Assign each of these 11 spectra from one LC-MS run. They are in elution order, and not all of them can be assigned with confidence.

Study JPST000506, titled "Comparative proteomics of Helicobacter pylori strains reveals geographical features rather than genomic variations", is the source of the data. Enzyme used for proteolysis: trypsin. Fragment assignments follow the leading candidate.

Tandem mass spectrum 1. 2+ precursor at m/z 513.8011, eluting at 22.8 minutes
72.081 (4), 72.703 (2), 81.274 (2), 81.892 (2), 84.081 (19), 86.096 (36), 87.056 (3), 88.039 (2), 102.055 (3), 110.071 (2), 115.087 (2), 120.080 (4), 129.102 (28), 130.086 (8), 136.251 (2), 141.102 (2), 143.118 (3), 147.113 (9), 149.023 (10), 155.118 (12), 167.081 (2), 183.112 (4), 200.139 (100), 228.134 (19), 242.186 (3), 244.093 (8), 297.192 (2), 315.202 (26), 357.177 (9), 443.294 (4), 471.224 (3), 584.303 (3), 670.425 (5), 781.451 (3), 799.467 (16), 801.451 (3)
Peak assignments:
84.081  immonium K-17
86.096  immonium L/I
87.056  a1
102.055  immonium E
129.102  y1-18
130.086  y1-17
147.113  y1
200.139  a2
228.134  b2
242.186  internal LK
244.093  internal EN
297.192  y3-18
315.202  y3
357.177  b3
443.294  y4
471.224  b4
584.303  b5
670.425  y6
781.451  y7-18
799.467  y7
Top candidate: [+57.0215]-GLENLKPAK [likely]
Neutral mass: 1025.588 Da

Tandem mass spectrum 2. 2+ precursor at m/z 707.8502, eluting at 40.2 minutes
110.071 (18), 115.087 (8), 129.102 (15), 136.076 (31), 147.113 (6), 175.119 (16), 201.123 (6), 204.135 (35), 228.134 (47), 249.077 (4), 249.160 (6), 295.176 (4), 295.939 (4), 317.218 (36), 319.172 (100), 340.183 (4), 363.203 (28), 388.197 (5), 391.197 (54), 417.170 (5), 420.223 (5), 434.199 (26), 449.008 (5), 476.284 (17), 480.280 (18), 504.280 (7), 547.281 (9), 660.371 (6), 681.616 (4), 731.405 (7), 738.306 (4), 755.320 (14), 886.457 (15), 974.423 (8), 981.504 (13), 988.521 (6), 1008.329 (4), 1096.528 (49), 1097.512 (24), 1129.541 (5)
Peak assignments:
175.119  y1
319.172  y3
417.170  y4-17
434.199  y4
547.281  y5
660.371  y6
738.306  b6-17
755.320  b6
886.457  y8
981.504  b8
1096.528  b9
1129.541  y10
Top candidate: ERENPEILN[+0.9840]GSR [near certain]
Theoretical neutral mass: 1413.6848 Da
Bond coverage: 7 of 11
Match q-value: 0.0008
Species: Helicobacter pylori
Neutral mass: 1413.686 Da

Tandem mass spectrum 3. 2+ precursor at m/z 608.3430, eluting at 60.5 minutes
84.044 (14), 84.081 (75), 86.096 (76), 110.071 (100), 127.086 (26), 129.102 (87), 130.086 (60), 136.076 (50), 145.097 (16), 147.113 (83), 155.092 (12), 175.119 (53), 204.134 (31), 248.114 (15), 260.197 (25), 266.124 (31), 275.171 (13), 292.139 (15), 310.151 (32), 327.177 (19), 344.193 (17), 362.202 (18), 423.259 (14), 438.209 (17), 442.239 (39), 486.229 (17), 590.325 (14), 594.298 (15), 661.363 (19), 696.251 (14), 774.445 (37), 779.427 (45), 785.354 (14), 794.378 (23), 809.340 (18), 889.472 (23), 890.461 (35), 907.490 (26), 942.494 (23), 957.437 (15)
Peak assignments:
86.096  immonium L/I
175.119  y1
442.239  b3
590.325  y6
661.363  y7
774.445  y8
889.472  y9
942.494  b9
Top candidate: [+57.0215]-RLDIASGTAVR [likely]
Neutral mass: 1214.671 Da

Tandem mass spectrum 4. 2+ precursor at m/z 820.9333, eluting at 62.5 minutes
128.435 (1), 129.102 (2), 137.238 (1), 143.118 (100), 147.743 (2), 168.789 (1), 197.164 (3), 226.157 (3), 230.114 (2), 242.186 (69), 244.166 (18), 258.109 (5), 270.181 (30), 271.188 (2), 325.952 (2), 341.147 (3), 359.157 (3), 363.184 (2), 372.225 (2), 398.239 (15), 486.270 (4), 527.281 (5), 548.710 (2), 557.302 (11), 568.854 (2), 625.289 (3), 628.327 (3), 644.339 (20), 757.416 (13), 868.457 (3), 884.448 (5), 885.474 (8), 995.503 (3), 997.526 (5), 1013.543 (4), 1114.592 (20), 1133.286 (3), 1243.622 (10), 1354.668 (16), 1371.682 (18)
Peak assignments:
129.102  y1-18
143.118  a1
226.157  y2-18
230.114  internal TQ
242.186  a2
244.166  y2
258.109  internal QE
270.181  b2
341.147  internal QET-18
359.157  internal QET
372.225  y3
398.239  b3
486.270  y4
527.281  b4
557.302  y5
628.327  b5
644.339  y6
757.416  y7
868.457  y8-17
884.448  b7
885.474  y8
997.526  b8
1013.543  y9
1114.592  y10
1243.622  y11
1354.668  y12-17
1371.682  y12
Top candidate: [+57.0215]-IVQETQQLSANQPK [likely]
Neutral mass: 1639.852 Da

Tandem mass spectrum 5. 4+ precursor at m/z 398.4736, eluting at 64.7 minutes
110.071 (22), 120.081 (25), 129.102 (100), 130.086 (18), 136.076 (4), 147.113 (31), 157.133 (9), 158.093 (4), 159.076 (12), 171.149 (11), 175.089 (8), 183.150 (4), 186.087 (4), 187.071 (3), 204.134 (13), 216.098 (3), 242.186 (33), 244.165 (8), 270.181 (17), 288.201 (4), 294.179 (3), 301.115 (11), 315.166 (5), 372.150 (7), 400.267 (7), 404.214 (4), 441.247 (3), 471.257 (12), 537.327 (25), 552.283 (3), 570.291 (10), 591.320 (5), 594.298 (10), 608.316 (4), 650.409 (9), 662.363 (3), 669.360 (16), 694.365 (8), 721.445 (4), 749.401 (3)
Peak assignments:
110.071  immonium H
129.102  a1
130.086  y1-17
147.113  y1
158.093  internal AN-28
159.076  internal DA-28
186.087  internal AN
187.071  internal DA
242.186  a2
244.165  y2
270.181  b2
301.115  internal DAN
315.166  internal LSGG
372.150  internal DANA
400.267  y3
471.257  b5
537.327  y4
650.409  y5
721.445  y6
Top candidate: [+57.0215]-VLSGGVDANALHRPK [likely]
Neutral mass: 1589.865 Da

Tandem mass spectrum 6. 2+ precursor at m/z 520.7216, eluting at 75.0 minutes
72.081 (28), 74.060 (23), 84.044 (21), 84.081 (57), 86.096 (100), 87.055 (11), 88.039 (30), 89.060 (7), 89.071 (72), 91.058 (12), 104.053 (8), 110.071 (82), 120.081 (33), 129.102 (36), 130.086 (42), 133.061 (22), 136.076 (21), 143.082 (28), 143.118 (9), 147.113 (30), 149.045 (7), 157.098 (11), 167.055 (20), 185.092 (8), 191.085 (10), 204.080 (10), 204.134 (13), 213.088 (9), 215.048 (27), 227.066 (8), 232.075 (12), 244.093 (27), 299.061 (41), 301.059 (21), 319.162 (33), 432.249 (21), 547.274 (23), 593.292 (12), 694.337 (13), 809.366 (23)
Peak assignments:
84.081  immonium K-17
86.096  immonium L/I
88.039  immonium D
120.081  immonium F
129.102  y1-18
130.086  y1-17
147.113  y1
204.080  a2
232.075  b2
319.162  y2
432.249  y3
547.274  y4
694.337  y5
809.366  y6
Top candidate: AC[+57.0215]DFDID[+57.0215]K [likely]
Neutral mass: 1039.429 Da

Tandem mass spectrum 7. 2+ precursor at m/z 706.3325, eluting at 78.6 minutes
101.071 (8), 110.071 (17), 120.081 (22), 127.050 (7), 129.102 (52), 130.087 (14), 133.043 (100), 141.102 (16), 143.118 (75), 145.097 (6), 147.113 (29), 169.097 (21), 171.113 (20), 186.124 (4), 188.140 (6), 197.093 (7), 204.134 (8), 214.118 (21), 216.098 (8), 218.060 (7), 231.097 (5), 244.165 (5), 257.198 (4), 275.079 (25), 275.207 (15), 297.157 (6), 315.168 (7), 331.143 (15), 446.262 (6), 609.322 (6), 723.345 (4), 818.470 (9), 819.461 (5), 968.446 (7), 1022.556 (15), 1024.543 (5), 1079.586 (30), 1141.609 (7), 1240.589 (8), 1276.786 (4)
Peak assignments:
129.102  y1-18
130.087  y1-17
147.113  y1
186.124  a2
197.093  b2-17
214.118  b2
297.157  b3-18
315.168  b3
446.262  y3
609.322  y4
968.446  y7
Top candidate: VNTETEEYLE[+57.0215]K [likely]
Neutral mass: 1410.650 Da

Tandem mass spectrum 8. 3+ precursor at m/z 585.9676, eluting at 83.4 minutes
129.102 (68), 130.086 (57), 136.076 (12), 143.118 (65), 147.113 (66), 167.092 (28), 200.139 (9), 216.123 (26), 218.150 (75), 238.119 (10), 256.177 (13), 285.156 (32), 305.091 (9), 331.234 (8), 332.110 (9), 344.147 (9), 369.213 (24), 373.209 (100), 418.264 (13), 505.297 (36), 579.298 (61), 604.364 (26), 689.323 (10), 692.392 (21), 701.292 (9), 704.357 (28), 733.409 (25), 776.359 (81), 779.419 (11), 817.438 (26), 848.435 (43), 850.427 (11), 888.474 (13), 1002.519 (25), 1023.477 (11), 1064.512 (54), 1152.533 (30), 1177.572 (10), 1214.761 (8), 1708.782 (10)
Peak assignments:
129.102  y1-18
130.086  y1-17
147.113  y1
200.139  y2-18
218.150  y2
256.177  b2
331.234  y3
332.110  internal SED
344.147  internal DEV
418.264  y4
505.297  y5
579.298  b4
604.364  y6
692.392  b5
733.409  y7
779.419  b6
848.435  y8
1023.477  b8
1064.512  y10
1152.533  b9
Top candidate: RVH[+57.0215]ELSEDEVSSIAK [toss-up]; or RVHE[+57.0215]LSEDEVSSIAK [long shot]
The doubt is over which residue is modified.
Neutral mass: 1754.881 Da

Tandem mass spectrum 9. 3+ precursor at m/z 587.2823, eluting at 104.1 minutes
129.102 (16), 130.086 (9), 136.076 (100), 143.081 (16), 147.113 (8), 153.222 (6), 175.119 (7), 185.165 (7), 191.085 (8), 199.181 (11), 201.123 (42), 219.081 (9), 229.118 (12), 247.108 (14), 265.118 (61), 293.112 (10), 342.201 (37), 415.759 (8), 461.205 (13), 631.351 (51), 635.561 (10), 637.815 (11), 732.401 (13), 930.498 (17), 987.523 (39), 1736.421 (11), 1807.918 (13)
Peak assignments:
136.076  immonium Y
175.119  y1
191.085  internal SM-28
219.081  internal SM
265.118  a2
293.112  b2
461.205  b4-18
631.351  y5
732.401  y6
930.498  y8
987.523  y9
Top candidate: EYVSMYGPTTGDK[+57.0215]VR [long shot]; or EYVSMYGPTTGD[+57.0215]KVR [long shot]
The doubt is over which residue is modified.
Neutral mass: 1758.825 Da

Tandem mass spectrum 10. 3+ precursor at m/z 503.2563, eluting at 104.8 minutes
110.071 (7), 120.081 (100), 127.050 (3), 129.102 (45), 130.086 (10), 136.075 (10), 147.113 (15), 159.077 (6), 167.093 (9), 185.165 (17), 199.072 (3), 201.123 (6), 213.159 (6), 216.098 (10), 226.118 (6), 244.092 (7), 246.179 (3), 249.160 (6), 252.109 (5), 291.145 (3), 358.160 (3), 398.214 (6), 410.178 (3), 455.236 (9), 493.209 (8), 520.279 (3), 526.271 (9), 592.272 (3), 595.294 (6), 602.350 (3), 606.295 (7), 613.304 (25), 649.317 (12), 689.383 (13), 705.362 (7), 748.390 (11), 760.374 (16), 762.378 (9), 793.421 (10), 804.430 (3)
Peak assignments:
110.071  immonium H
120.081  immonium F
129.102  y1-18
130.086  y1-17
136.075  immonium Y
147.113  y1
159.077  internal SA
216.098  internal SAG
252.109  internal GH[+57.0215]
358.160  internal IDE
398.214  y3
410.178  internal SAGH[+57.0215]
455.236  y4
520.279  b4
526.271  y5
595.294  y6-18
613.304  y6
649.317  b5
748.390  b6
760.374  y7
Top candidate: KYIDEVFSAGH[+57.0215]GK [likely]
Neutral mass: 1506.747 Da

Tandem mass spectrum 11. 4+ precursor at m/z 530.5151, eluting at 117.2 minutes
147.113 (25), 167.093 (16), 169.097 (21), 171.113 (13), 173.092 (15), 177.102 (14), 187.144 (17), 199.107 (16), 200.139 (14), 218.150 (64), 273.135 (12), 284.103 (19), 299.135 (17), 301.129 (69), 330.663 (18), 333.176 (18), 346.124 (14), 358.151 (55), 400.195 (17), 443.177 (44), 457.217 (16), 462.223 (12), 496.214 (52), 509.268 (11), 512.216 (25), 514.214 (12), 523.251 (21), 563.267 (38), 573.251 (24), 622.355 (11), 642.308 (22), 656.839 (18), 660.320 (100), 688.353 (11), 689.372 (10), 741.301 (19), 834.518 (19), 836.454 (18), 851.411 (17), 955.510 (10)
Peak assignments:
147.113  y1
167.093  y3^2+
171.113  internal GL
199.107  internal PT
200.139  y2-18
218.150  y2
273.135  y5-18^2+
330.663  y6^2+
333.176  y3
346.124  internal TED
358.151  b2
443.177  internal PTED
457.217  b3
462.223  y4
514.214  internal PTEDA
523.251  b9^2+
563.267  y5
642.308  y6-18
660.320  y6
851.411  b7
Top candidate: [+57.0215]-YHVSGLHHGPIGFPTEDAK [toss-up]; or YHVSGLH[+57.0215]HGPIGFPTEDAK [long shot]; or YHVSGLHH[+57.0215]GPIGFPTEDAK [long shot]
The doubt is over which residue is modified.
Neutral mass: 2118.031 Da